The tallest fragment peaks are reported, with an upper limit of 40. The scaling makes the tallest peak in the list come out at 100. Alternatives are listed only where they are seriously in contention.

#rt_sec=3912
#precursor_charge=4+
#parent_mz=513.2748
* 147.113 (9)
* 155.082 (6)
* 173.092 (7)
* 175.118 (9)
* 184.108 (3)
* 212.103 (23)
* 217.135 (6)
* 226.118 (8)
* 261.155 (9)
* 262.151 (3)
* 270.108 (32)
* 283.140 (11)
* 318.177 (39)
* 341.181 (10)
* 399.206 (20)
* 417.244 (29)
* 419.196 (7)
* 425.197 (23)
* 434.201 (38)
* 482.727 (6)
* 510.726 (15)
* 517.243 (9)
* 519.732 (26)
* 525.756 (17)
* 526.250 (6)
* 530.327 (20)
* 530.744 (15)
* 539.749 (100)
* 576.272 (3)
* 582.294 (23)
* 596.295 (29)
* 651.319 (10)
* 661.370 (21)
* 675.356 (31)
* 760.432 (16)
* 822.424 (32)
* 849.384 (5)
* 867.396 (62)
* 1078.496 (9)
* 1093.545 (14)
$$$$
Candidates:
1. ELRDHTDPNIVVMLVGNK, probability 0.99
Calculated monoisotopic mass: 2049.0677 Da | Precursor error: +1.2 ppm | Matched intensity: 61% | Bonds covered: 12 of 17 | Protein match: Ras-related protein RABA1d (RABA1D, Q9SN35) | Neutral mass: 2049.070 Da | Order not shown by the fragments: E1-H5, T6-D7
Peaks accounted for: b9 2+ = 539.749, b7 = 867.396, y3 = 318.177, b7 2+ = 434.201, y4 = 417.244, b10 2+ = 596.295, int PN = 212.103, b7-H2O 2+ = 425.197, y6 = 661.370, y5 = 530.327, y7 = 760.432, b9-H2O 2+ = 530.744, b5 = 651.319, y2 = 261.155, b9 = 1078.496, y1 = 147.113, b8 2+ = 482.727, b7-H2O = 849.384, int PN-CO = 184.108

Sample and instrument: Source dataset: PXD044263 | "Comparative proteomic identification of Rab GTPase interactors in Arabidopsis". The sample comes from Arabidopsis thaliana. The peptides come from proteins digested with trypsin. Run on Q Exactive.